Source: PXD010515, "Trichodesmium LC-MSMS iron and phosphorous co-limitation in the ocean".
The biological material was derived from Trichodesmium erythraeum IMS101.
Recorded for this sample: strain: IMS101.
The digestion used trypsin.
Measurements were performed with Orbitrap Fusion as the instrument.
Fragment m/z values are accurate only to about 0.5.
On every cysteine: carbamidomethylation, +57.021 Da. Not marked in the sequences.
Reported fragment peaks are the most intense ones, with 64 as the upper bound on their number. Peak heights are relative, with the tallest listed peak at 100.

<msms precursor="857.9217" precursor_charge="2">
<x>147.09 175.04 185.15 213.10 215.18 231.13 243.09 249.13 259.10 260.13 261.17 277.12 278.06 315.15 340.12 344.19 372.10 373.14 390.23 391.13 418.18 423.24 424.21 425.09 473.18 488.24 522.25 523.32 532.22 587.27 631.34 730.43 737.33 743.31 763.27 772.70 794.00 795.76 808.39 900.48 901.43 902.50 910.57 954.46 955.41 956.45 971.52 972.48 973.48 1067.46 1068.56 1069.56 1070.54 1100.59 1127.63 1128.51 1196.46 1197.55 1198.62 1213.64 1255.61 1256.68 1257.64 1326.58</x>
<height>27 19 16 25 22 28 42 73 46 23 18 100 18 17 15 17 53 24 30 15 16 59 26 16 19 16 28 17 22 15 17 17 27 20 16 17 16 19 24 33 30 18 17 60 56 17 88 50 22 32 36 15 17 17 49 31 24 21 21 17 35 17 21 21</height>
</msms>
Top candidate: EFIEELGCSQVYIK, probability 99%
Modified residues: only the fixed ones; Chemical formula: C77H119N17O25S; Monoisotopic mass: 1713.8284 Da; Error: +0.3 ppm; Bond coverage: 10 of 13; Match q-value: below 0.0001; From protein: Phycobiliprotein ApcE (Tery_2210, Q112Y5); Protein positions: 792-805; Species: Trichodesmium erythraeum; Neutral mass: 1713.829 Da; Residues the ladder does not order: E1-F2, G7-C8, S9-Q10
Fragment assignments:
  147.09 y1
  249.13 a2
  259.10 b2-18
  260.13 y2
  277.12 b2
  372.10 b3-18
  390.23 b3
  423.24 y3
  522.25 y4
  737.33 y6
  743.31 b6-18
  954.46 y8
  1067.46 y9
  1196.46 y10
  1197.55 y10 M+1